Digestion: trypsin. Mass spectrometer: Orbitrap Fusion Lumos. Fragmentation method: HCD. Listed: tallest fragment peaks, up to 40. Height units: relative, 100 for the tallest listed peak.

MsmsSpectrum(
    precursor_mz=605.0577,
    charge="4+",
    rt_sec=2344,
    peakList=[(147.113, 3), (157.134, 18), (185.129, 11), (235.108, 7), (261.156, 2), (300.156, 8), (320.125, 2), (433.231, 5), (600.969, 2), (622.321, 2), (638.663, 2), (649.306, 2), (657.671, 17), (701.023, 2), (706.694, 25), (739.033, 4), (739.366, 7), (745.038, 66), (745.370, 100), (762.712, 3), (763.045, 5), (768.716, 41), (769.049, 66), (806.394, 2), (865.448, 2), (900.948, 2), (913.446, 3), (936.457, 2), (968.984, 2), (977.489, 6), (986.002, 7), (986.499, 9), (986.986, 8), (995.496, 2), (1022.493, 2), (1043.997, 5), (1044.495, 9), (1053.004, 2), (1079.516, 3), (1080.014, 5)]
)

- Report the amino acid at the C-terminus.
  The residue is lysine (K).

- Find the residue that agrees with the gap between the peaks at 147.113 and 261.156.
  A difference of 114.043 is observed; it matches asparagine (N), residue mass 114.043.

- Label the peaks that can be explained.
  y1 at 147.113, y2 at 261.156, y5 at 622.321, y7 at 865.448, y7 2+ at 433.231, y11 2+ at 649.306, y15 2+ at 900.948, y15 3+ at 600.969, y16 3+ at 638.663, y17 2+ at 986.002, y17 3+ at 657.671, y18 3+ at 706.694, y19 3+ at 745.038, y20 3+ at 768.716, b2 at 185.129, b3 at 300.156, y17-NH3 2+ at 977.489, a2 at 157.134, DFG internal at 320.125, y19 3+ 13C at 745.370, y20 3+ 13C at 769.049, y17 2+ 13C at 986.499

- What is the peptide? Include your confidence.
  {"LADFGLARLYSSEESRPYTNK": "99%"}

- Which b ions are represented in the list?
  b2 and b3.

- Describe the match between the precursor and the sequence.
  A theoretical m/z of 605.0578 puts the error at -0.2 ppm.

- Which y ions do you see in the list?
  y1, y2, y5, y7, y11, y15, y16, y17, y18, y19 and y20.